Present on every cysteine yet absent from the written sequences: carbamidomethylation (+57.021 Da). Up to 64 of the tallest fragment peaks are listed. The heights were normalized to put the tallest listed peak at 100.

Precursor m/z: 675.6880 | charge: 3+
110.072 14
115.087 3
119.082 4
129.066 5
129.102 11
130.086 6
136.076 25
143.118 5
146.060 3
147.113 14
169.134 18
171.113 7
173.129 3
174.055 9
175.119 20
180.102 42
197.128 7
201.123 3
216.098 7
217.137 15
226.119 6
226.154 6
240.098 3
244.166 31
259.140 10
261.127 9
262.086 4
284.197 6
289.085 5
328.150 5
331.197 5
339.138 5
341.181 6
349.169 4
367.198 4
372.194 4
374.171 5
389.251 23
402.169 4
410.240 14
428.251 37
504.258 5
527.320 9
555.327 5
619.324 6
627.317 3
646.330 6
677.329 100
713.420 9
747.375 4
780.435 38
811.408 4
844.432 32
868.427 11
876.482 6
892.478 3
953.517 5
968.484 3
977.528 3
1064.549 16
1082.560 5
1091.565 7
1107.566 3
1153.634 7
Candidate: SQRPTGPSGLTVPQSPM[+15.9949]LR, 99%
Modified residues: oxidation on M17 | Matched intensity: 22% | Bond coverage: 10 of 18 | Residues the ladder does not order: S1-Q2, P4-G6, P7-S8, L10-T11, S15-L18
Identified fragments: 175.119: y1 +R, 619.324: y5, 747.375: y6 +Q, 844.432: y7 +P, 216.098: b2 +SQ, 372.194: b3 +R, 627.317: b6 +PTG, 811.408: b8 +PS, 868.427: b9 +G, 1082.560: b11 +LT, 555.327: y5-CH4SO, 780.435: y7-CH4SO, 1064.549: b11-H2O

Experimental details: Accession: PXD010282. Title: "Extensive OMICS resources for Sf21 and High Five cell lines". Organisms in this study: Spodoptera frugiperda and Trichoplusia ni. Digestion: trypsin. Charge deconvolution was applied to those fragments whose charge was readable.